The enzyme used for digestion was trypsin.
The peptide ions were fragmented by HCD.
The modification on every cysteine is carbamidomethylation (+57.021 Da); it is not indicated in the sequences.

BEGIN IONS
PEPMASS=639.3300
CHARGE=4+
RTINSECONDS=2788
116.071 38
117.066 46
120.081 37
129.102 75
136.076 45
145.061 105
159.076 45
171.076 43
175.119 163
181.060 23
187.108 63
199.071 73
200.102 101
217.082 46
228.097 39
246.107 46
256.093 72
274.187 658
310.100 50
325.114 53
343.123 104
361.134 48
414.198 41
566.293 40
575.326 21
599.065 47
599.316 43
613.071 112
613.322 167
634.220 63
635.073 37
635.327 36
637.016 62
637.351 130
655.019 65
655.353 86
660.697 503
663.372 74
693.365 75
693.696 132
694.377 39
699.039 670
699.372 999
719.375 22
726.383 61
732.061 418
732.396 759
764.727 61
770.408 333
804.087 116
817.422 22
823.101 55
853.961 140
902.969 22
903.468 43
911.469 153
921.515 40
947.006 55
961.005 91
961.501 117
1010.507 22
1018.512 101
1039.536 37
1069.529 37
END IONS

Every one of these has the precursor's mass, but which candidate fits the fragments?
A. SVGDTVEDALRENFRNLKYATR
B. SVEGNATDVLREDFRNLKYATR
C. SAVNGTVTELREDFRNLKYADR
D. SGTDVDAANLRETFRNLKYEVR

Option D. Ion types: b and y; matched: 4 for A, 3 for B, 3 for C and 16 for D.

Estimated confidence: high
Fragment assignments: 117.07 (a2) | 120.08 (Imm-F) | 136.08 (Imm-Y) | 145.06 (b2) | 159.08 (int(GT)) | 175.12 (y1) | 199.07 (int(TD-H2O)) | 217.08 (int(TD)) | 228.10 (b3-H2O) | 246.11 (b3) | 274.19 (y2) | 343.12 (b4-H2O) | 361.13 (b4) | 566.29 (y4) | 575.33 (y13³⁺) | 635.07 (prec-NH3⁴⁺) | 635.33 (prec-NH3⁴⁺ M+1) | 637.02 (y15³⁺) | 637.35 (y15³⁺ M+1) | 660.70 (y16³⁺) | 663.37 (y10²⁺) | 699.04 (y17³⁺) | 699.37 (y17³⁺ M+1) | 719.38 (y11-NH3²⁺) | 732.06 (y18³⁺) | 732.40 (y18³⁺ M+1) | 770.41 (y19³⁺) | 804.09 (y20³⁺) | 823.10 (y21³⁺) | 921.52 (y7) | 1039.54 (y17-NH3²⁺)